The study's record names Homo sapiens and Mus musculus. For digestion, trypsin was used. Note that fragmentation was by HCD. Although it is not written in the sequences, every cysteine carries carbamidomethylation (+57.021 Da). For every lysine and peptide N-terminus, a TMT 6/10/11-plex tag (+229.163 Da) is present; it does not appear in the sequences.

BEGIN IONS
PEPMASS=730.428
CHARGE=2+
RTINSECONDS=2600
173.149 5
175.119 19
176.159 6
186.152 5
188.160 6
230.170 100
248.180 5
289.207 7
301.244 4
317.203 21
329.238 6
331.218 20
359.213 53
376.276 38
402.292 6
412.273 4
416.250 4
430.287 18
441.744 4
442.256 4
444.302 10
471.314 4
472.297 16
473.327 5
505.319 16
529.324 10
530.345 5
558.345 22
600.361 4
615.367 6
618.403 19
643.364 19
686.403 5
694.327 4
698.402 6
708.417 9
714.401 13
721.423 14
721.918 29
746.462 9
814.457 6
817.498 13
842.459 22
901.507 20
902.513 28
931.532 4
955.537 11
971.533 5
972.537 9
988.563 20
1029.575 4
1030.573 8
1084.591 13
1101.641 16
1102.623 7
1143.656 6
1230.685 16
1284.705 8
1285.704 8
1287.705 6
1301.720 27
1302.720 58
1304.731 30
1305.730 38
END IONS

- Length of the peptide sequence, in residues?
  9 residues.

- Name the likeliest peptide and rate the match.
    EIGNAQLEK - secure, 99%

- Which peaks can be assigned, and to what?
  tag ion 230.17, a1 331.22, b1 359.21, y1 376.28, a2 444.30, b2 472.30, y2 505.32, b3 529.32, a4 615.37, y3 618.40, b4 643.36, a5 686.40, b5 714.40, parent-H2O^2+ 721.42, parent-NH3^2+ 721.92, y4 746.46, a6 814.46, y5 817.50, b6 842.46, y6 931.53, b7 955.54, y7-NH3 971.53, y7 988.56, b8 1084.59, y8 1101.64

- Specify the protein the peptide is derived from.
  Kinectin (Ktn1, Q61595, Mus musculus), residues 847 to 855.

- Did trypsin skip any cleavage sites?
  None present.

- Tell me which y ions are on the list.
  y1, y2, y3, y4, y5, y6, y7 and y8.

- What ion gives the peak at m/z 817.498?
  The ion observed at m/z 817.498 is y5. It represents the last 5 residues (AQLEK), charge 1+.